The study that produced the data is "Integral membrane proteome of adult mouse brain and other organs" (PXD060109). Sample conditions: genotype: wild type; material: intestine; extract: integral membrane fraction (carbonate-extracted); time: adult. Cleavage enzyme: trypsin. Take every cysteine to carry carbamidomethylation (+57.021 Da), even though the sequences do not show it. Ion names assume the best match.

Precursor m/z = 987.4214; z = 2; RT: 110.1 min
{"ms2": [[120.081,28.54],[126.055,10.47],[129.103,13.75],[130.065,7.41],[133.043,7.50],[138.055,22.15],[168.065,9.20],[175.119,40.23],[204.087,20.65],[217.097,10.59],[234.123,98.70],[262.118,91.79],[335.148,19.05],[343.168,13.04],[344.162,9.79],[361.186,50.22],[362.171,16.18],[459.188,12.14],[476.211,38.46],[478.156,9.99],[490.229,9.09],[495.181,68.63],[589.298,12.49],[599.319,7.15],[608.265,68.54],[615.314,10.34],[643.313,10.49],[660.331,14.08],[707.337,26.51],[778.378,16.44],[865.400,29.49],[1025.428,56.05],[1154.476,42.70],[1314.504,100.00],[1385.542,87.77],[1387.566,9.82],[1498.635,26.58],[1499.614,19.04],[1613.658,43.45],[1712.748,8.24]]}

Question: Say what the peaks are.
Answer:
| m/z | ion |
|---|---|
| 175.119 | y1 |
| 335.148 | y2 |
| 495.181 | y3 |
| 608.265 | y4 |
| 707.337 | y5 |
| 778.378 | y6 |
| 865.400 | y7 |
| 1025.428 | y8 |
| 1154.476 | y9 |
| 1314.504 | y10 |
| 1385.542 | y11 |
| 1498.635 | y12 |
| 1613.658 | y13 |
| 262.118 | b2 |
| 361.186 | b3 |
| 476.211 | b4 |
| 589.298 | b5 |
| 660.331 | b6 |
| 478.156 | y3-NH3 |
| 344.162 | b3-NH3 |
| 459.188 | b4-NH3 |
| 643.313 | b6-NH3 |
| 234.123 | a2 |
| 362.171 | int. FVD |
| 120.081 | immonium F |
| 133.043 | immonium C(cam) |

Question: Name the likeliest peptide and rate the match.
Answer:
* NFVDLACECSAVICCR [near certain, 99%]

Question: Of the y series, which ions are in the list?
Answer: y1, y2, y3, y4, y5, y6, y7, y8, y9, y10, y11, y12 and y13.

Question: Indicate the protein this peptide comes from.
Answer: Phospholipid-transporting ATPase IC (Atp8b1, Q148W0), residues 852 to 867.

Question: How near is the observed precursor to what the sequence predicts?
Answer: Theoretical m/z = 987.4205, thus error = +1.0 ppm.